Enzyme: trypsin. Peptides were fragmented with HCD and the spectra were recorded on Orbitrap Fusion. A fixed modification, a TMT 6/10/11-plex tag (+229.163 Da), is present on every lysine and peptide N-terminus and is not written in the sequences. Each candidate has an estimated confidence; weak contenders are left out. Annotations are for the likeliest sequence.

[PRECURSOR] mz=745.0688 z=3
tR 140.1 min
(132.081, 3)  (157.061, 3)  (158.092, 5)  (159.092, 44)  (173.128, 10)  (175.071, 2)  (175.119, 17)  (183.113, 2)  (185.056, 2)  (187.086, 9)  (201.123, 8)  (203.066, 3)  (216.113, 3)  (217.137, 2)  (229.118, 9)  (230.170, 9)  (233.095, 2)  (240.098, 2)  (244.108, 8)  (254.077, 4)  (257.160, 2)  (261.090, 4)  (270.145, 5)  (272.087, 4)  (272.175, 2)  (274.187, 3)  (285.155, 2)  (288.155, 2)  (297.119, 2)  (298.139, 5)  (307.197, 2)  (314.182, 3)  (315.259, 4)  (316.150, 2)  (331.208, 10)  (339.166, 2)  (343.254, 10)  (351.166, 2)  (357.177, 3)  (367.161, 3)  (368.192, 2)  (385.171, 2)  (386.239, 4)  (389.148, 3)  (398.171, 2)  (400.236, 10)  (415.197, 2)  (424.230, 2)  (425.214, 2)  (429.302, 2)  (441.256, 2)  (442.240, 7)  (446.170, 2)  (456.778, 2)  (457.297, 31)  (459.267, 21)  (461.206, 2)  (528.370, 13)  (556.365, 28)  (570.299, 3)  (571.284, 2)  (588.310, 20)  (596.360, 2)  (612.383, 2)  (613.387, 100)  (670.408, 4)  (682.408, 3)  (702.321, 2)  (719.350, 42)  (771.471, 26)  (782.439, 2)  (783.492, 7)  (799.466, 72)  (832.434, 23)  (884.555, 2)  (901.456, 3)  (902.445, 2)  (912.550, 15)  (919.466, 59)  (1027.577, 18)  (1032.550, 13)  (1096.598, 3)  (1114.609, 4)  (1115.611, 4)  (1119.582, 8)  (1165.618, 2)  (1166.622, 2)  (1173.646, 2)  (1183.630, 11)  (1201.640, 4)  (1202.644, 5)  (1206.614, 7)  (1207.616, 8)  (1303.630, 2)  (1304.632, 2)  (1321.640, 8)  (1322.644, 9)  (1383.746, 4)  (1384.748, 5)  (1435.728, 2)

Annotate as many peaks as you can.
157.061 int(SS-H2O); 158.092 y1-NH3; 159.092 immonium W; 173.128 int(SL-CO); 175.071 int(SS); 175.119 y1; 183.113 int(SL-H2O); 185.056 int(DS-H2O); 201.123 int(SL); 203.066 int(DS); 216.113 int(GW-CO); 229.118 int(LD); 230.170 intact tag; 233.095 int(ME-CO); 244.108 int(GW); 257.160 y2-NH3; 261.090 int(ME); 270.145 int(SSL-H2O); 274.187 y2; 285.155 int(QGV); 288.155 int(SSL); 298.139 int(LDS-H2O); 314.182 y3-NH3; 315.259 a1; 316.150 int(LDS); 331.208 y3; 343.254 b1; 389.148 int(MEQ); 415.197 int(WLD); 429.302 a2; 441.256 y4-H2O; 442.240 y4-NH3; 446.170 int(MEQG); 457.297 b2; 459.267 y4; 461.206 int(SIME); 528.370 a3; 556.365 b3; 570.299 y5-H2O; 571.284 y5-NH3; 588.310 y5; 596.360 b4-NH3; 613.387 b4; 702.321 y6-NH3; 719.350 y6; 771.471 a5; 782.439 b5-NH3; 799.466 b5; 832.434 y7; 884.555 a6; 901.456 y8-H2O; 902.445 y8-NH3; 912.550 b6; 919.466 y8; 1027.577 b7; 1032.550 y9; 1096.598 b8-H2O; 1114.609 b8; 1115.611 b8 13C; 1119.582 y10; 1173.646 a9; 1183.630 b9-H2O; 1201.640 b9; 1202.644 b9 13C; 1206.614 y11; 1207.616 y11 13C; 1303.630 y12-H2O; 1304.632 y12-H2O 13C; 1321.640 y12; 1322.644 y12 13C; 1383.746 b11-H2O; 1384.748 b11-H2O 13C

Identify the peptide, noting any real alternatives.
LNVGWLDSSLSIMEQGVR (very strong)

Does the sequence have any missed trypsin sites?
There are none.

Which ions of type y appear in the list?
y1, y2, y3, y4, y5, y6, y7, y8, y9, y10, y11 and y12.